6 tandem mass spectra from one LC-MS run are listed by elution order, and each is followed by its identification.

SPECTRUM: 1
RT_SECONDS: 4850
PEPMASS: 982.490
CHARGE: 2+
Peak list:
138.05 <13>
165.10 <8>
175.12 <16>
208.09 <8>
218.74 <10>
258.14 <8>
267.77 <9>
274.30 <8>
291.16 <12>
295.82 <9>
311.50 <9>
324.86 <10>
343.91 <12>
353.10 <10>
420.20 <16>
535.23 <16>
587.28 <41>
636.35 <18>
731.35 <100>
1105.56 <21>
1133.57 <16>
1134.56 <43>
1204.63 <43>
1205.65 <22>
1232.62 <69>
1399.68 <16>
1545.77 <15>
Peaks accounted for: 291.16 [y3 +GSK], 420.20 [y4 +E], 535.23 [y5 +D], 731.35 [y7 +PV], 587.28 [b5], 1133.57 [b11], 1232.62 [b12 +V], 1105.56 [a11], 1204.63 [a12], 1134.56 [b11 M+1]
First choice: VRESDGSFAAIVPVDEGSK selected as M+1
Confidence: 90%
Calculated monoisotopic mass: 1961.9694 Da; Cleavages seen: 6 of 18; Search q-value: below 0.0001; From protein: GRIN (MEDL_47377, A0A8S3TM85); Residues: 285-303; Species: Mytilus edulis

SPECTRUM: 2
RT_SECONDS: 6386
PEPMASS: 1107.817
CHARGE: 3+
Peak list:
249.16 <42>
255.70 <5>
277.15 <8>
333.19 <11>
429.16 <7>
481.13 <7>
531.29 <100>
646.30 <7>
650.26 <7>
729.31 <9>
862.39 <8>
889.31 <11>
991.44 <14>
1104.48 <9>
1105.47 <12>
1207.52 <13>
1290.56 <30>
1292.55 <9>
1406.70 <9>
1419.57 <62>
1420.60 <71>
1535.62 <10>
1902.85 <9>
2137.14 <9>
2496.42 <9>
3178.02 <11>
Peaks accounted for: 333.19 [y2 +WK], 531.29 [y4 +PT], 862.39 [y7 +SED], 991.44 [y8 +E], 1207.52 [y10 +TD], 1419.57 [y12 +PD], 277.15 [b2 +YI], 1104.48 [b9], 1290.56 [b10 +W], 729.31 [b12-NH3++], 249.16 [a2], 429.16 [int. DPDT], 650.26 [int. PHNDW]
First choice: YIYNSPHNDWPSLAQDPDTDESEDPTWK selected as M+1
Confidence: 85%
Alternatives: another sequence or form (confidence 15%)
Calculated monoisotopic mass: 3319.4218 Da; Cleavages seen: 9 of 27; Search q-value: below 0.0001; From protein: beta-glucosidase (MEDL_24488, A0A8S3RP85); Residues: 338-365; Species: Mytilus edulis

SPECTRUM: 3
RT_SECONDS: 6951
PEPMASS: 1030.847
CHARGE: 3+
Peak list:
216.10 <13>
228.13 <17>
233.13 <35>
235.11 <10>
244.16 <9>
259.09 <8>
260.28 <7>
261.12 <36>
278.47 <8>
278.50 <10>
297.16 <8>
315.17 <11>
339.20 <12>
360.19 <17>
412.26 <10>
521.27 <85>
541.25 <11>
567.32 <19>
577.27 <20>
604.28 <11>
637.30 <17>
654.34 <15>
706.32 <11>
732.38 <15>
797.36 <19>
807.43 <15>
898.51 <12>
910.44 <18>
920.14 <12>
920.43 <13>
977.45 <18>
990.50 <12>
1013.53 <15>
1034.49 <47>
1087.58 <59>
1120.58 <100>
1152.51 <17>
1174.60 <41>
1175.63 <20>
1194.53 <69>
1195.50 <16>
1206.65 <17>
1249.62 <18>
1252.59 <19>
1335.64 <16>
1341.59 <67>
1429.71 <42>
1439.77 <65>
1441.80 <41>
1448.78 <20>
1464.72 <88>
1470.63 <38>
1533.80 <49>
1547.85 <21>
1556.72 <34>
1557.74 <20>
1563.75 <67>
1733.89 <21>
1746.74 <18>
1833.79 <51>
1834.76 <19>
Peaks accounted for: 521.27 [y4], 1087.58 [y10], 1174.60 [y11 +S], 1533.80 [y14 +PYV], 228.13 [b2 +IN], 637.30 [b6], 541.25 [b10++], 1152.51 [b11 +A], 1556.72 [b15], 1733.89 [y16-H2O], 732.38 [b7-H2O], 339.20 [int. PGAL], 360.19 [int. PYV]
First choice: INNAHSIGC(+57.02)NAVSFAPYVSPGALLDPYNK selected as M+1
Confidence: 90%
Calculated monoisotopic mass: 3088.5077 Da; Cleavages seen: 8 of 28; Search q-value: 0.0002; From protein: Protein SEC13 homolog (MEDL_20818, A0A8S3RND2); Residues: 145-173; Species: Mytilus edulis

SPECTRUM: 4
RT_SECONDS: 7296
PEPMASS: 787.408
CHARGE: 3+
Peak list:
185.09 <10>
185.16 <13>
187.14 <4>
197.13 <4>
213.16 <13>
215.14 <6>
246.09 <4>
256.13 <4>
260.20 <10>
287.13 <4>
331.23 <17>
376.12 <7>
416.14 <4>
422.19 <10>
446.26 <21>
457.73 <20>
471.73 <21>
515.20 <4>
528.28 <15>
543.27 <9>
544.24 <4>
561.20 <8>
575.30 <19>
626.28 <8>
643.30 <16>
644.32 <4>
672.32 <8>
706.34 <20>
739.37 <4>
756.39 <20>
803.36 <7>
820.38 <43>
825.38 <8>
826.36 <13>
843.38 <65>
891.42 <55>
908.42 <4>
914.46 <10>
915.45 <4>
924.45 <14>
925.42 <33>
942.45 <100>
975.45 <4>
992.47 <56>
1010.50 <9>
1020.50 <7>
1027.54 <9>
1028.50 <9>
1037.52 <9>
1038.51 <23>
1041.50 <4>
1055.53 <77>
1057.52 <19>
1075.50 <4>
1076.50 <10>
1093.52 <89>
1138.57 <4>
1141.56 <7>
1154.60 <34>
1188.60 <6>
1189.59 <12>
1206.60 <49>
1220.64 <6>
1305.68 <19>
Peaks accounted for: 260.20 [y2 +LK], 331.23 [y3 +A], 446.26 [y4 +D], 575.30 [y5 +E], 706.34 [y6 +M], 820.38 [y7 +N], 891.42 [y8 +A], 992.47 [y9 +T], 1093.52 [y10 +T], 1206.60 [y11 +L], 1305.68 [y12 +V], 543.27 [b5], 672.32 [b6 +E], 843.38 [b8 +NG], 422.19 [b8++], 942.45 [b9 +V], 471.73 [b9++], 1055.53 [b10 +L], 528.28 [b10++], 1154.60 [b11 +V], 803.36 [y7-NH3], 975.45 [y9-NH3], 1075.50 [y10-H2O], 1076.50 [y10-NH3], 1188.60 [y11-H2O], 825.38 [b8-H2O], 826.36 [b8-NH3], 924.45 [b9-H2O], 925.42 [b9-NH3], 1037.52 [b10-H2O], 1038.51 [b10-NH3], 914.46 [a9], 1027.54 [a10], 185.16 [int. VL-CO], 187.14 [int. LT-CO], 197.13 [int. LT-H2O], 213.16 [int. VL], 215.14 [int. LT], 246.09 [int. NM], 287.13 [int. TAN], 376.12 [int. MED], 416.14 [int. DENG]
First choice: ADIKDENGVLVLTTANMEDALK
Confidence: 99%
Calculated monoisotopic mass: 2359.1941 Da; Cleavages seen: 15 of 21; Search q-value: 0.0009; From protein: Protein disulfide-isomerase (MEDL_49254, A0A8S3TYR7); Residues: 17-38; Species: Mytilus edulis

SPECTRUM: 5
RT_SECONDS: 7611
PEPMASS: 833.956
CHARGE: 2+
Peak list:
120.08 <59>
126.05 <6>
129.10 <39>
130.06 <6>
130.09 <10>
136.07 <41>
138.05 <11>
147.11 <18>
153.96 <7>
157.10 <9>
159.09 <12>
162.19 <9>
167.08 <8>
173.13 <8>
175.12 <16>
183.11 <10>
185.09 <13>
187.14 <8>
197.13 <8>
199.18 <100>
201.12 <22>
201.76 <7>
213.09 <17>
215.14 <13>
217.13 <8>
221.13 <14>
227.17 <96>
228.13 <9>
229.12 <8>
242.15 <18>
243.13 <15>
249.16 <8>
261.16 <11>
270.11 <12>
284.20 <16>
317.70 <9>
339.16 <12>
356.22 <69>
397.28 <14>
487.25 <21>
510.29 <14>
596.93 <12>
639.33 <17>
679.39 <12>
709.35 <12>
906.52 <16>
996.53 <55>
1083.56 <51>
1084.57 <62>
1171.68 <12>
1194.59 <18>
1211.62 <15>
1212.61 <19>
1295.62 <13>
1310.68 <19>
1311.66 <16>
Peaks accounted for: 147.11 [y1 +K], 510.29 [y4 +SYL], 639.33 [y5 +E], 996.53 [y8 +PFL], 1083.56 [y9 +S], 1211.62 [y10 +Q], 1310.68 [y11 +V], 227.17 [b2 +LL], 356.22 [b3 +E], 129.10 [y1-H2O], 130.09 [y1-NH3], 1194.59 [y10-NH3], 199.18 [a2], 157.10 [int. SP-CO], 167.08 [int. SP-H2O], 185.09 [int. SP], 201.12 [int. EV-CO], 215.14 [int. LE-CO], 228.13 [int. VQ], 229.12 [int. EV], 243.13 [int. LE], 261.16 [int. FL], 487.25 [int. PFLE], 120.08 [imm F], 136.07 [imm Y], 1084.57 [y9 M+1], 1212.61 [y10 M+1]
First choice: LLEVQSPFLESYLK selected as M+1
Confidence: 98%
Calculated monoisotopic mass: 1664.9025 Da; Cleavages seen: 8 of 13; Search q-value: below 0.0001; From protein: NUP155 (MEDL_51359, A0A8S3TY59); Residues: 1168-1181; Species: Mytilus edulis

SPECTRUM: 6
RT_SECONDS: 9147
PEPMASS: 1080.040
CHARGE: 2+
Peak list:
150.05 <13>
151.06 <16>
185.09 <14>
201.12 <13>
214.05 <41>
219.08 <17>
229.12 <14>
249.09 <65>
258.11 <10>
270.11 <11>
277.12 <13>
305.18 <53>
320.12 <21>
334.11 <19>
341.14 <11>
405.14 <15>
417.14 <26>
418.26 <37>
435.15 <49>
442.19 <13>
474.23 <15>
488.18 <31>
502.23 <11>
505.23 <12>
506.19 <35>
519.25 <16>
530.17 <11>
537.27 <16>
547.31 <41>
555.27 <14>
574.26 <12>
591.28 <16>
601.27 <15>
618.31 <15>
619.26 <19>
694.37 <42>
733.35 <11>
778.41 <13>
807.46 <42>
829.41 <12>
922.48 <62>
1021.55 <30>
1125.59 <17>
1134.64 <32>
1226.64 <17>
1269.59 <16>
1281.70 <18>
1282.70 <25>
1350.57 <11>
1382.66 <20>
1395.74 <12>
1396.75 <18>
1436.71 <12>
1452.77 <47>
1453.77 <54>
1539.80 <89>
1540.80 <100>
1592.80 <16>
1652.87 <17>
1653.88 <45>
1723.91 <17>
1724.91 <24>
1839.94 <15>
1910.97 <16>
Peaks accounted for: 305.18 [y3 +SAK], 418.26 [y4 +I], 547.31 [y5 +E], 694.37 [y6 +F], 807.46 [y7 +L], 922.48 [y8 +D], 1021.55 [y9 +V], 1134.64 [y10 +L], 1281.70 [y11 +F], 1395.74 [y12 +N], 1452.77 [y13 +G], 1539.80 [y14 +S], 1652.87 [y15 +L], 1723.91 [y16 +A], 249.09 [b2 +TM(+15.99)], 320.12 [b3 +A], 435.15 [b4 +D], 506.19 [b5 +A], 201.12 [y2-NH3], 185.09 [b2-CH4SO], 417.14 [b4-H2O], 442.19 [b5-CH4SO], 488.18 [b5-H2O], 555.27 [b6-CH4SO], 601.27 [b6-H2O], 219.08 [int. M(+15.99)A], 229.12 [int. DL], 258.11 [int. ADA], 277.12 [int. FE], 334.11 [int. M(+15.99)AD], 405.14 [int. M(+15.99)ADA], 505.23 [int. DLFE], 1282.70 [y11 M+1], 1396.75 [y12 M+1], 1453.77 [y13 M+1], 1540.80 [y14 M+1], 1653.88 [y15 M+1], 1724.91 [y16 M+1]
First choice: TM(+15.99)ADALSGNFLVDLFEISAK selected as M+1
Confidence: 98%
Calculated monoisotopic mass: 2157.0664 Da; Cleavages seen: 16 of 19; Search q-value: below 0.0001; From protein: long-chain-fatty-acid--CoA ligase (MEDL_19201, A0A8S3R9D1); Residues: 48-67; Species: Mytilus edulis

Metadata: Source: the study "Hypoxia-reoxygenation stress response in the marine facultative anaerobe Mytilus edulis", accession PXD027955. Biological source: Mytilus edulis. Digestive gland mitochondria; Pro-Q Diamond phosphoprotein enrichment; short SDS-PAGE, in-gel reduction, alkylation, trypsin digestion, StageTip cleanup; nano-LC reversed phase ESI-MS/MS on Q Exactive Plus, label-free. Enzymatic digestion was performed using trypsin.